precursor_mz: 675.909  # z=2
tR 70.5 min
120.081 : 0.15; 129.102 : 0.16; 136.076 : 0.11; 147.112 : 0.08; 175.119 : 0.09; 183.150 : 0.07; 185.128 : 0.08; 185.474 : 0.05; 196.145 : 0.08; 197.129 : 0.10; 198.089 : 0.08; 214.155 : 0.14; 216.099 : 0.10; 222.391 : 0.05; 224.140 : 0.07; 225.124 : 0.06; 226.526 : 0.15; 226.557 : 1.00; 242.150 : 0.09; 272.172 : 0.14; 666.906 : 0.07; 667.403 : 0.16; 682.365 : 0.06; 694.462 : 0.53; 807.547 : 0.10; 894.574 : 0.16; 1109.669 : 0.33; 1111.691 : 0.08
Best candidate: QLSQSLPIVIPR, 0.99
Molecular formula: C61H107N17O17
Monoisotopic mass: 1349.8031 Da
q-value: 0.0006
Neutral mass: 1349.803 Da
Ions assigned: y1 175.119; int(SQ-H2O) 198.089; a2 214.155; int(SQ) 216.099; b2-H2O 224.140; b2-NH3 225.124; b2 242.150; y2 272.172; prec-H2O++ 666.906; prec-NH3++ 667.403; y6 694.462; y7 807.547; y8 894.574; y10 1109.669

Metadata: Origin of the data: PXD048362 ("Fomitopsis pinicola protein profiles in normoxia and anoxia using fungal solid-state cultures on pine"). Sample organism: Fomitopsis pinicola. Digested with trypsin. Instrument for these spectra: Orbitrap Exploris 480.